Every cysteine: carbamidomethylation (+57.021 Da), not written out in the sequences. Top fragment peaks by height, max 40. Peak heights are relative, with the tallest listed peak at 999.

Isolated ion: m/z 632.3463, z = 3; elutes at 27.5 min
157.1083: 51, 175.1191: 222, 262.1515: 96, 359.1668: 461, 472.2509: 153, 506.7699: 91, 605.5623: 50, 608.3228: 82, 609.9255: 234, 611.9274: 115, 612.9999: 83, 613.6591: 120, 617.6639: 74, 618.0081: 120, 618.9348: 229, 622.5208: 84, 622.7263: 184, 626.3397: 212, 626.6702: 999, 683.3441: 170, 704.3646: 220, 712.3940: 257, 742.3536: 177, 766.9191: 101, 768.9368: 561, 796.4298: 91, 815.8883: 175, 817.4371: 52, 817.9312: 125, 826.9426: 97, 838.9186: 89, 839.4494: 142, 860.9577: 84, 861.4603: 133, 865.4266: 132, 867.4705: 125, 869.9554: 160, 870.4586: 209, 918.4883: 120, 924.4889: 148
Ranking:
  RSDLPGGLAGPR[Methyl]GGLNTSR (prob. 99%)
Modifications: methylation on R12 | Theoretical neutral mass: 1894.0133 Da | Precursor mass error: +2.0 ppm | Bond coverage: 11 of 18 | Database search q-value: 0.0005 | Species: Homo sapiens | Measured neutral mass: 1894.017 Da | Stretches of unproven order: S2-D3, P5-G7, P11-R12, G13-N16
Matched peaks: {"y1-H2O": 157.11, "y1": 175.12, "y2": 262.15, "b3": 359.17, "b4": 472.25, "b6-H2O": 608.32, "parent-H2O+++": 626.34, "parent-NH3+++": 626.67, "b7": 683.34, "y7": 704.36, "y15++": 712.39, "b16++": 766.92, "y16++": 768.94, "b8": 796.43, "b17++": 817.44, "y17-NH3++": 817.93, "b18++": 860.96, "y18-NH3++": 861.46, "b9": 867.47, "y18++": 869.96, "y18++ isotope": 870.46, "b10": 924.49}

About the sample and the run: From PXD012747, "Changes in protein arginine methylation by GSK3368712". Sample: Homo sapiens. Digestion was done with trypsin. Fragmentation type: HCD.